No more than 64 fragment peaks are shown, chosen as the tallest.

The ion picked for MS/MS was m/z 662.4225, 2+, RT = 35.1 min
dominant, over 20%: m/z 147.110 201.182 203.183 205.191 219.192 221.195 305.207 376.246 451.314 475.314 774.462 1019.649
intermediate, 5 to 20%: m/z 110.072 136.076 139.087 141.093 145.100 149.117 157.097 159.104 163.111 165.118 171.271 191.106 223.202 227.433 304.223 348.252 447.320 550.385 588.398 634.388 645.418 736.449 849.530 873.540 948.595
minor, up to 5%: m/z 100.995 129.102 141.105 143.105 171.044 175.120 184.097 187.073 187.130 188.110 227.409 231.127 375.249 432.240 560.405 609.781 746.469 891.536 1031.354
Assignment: [+304.2054]-AVLGEVK[+304.2054] (99%)
Residues the ladder does not order: none
Assigned peaks:
376.246  b(1)+
475.314  b(2)+
451.314  y(1)+
774.462  b(5)+
550.385  y(2)+
736.449  y(4)+
447.320  a(2)+
348.252  a(1)+
588.398  b(3)+
645.418  b(4)+
849.530  y(5)+
948.595  y(6)+
873.540  b(6)+
746.469  a(5)+
560.405  a(3)+

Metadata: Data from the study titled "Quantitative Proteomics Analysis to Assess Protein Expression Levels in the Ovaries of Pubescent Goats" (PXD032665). Biological source: Capra hircus. Recorded for this sample: strain: Anhui white goat; material: ovary; itraq mix: prepubertal and pubertal ovaries. The peptides result from digestion with trypsin. Run on Q Exactive HF.